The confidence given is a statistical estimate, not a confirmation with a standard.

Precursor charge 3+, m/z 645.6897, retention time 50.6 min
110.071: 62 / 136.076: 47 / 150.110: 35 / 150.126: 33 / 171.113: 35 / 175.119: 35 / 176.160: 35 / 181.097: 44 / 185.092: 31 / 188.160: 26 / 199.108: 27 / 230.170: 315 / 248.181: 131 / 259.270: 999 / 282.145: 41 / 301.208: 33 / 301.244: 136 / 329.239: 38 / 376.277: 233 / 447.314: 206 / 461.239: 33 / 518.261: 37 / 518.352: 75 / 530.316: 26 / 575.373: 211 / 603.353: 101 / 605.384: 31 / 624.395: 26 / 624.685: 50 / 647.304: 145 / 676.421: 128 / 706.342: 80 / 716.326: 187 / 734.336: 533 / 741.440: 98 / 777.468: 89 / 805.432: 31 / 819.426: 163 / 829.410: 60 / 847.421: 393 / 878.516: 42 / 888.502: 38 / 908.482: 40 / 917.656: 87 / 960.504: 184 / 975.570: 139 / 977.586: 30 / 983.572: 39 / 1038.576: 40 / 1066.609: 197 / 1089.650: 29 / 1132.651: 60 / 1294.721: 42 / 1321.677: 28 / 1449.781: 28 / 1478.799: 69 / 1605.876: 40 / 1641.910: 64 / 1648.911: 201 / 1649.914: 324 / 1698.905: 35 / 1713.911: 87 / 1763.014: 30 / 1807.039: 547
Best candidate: [TMT6plex]-AC[Carbamidomethyl]GESIIPTTTGAAK[TMT6plex] (confidence 0.99)
Formula: C77[13C]8H145N19[15N]2O27S | Calculated monoisotopic mass: 1934.0549 Da | Error: -3.9 ppm | From protein: Glyceraldehyde-3-phosphate dehydrogenase 2 (gapB, O34425) | Taxon: Bacillus subtilis | Precursor neutral mass: 1934.047 Da | Residues the ladder does not order: none
Fragment ions: 376.277 y1 | 447.314 y2 | 518.352 y3 | 575.373 y4 | 676.421 y5 | 777.468 y6 | 878.516 y7 | 975.570 y8 | 301.208 b1 | 461.239 b2 | 518.261 b3 | 647.304 b4 | 734.336 b5 | 847.421 b6 | 960.504 b7 | 716.326 b5-H2O | 829.410 b6-H2O | 706.342 a5 | 819.426 a6 | 230.170 cleaved tag

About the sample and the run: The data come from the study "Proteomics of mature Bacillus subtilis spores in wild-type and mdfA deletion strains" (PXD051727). This sample is of Bacillus subtilis PY79 origin. The sample: strain: PY79; material: mature spores; extract: high pH reversed-phase peptide fraction; fraction: 4. The proteins had been digested by trypsin. The mass spectrometer used for acquisition was Orbitrap Fusion.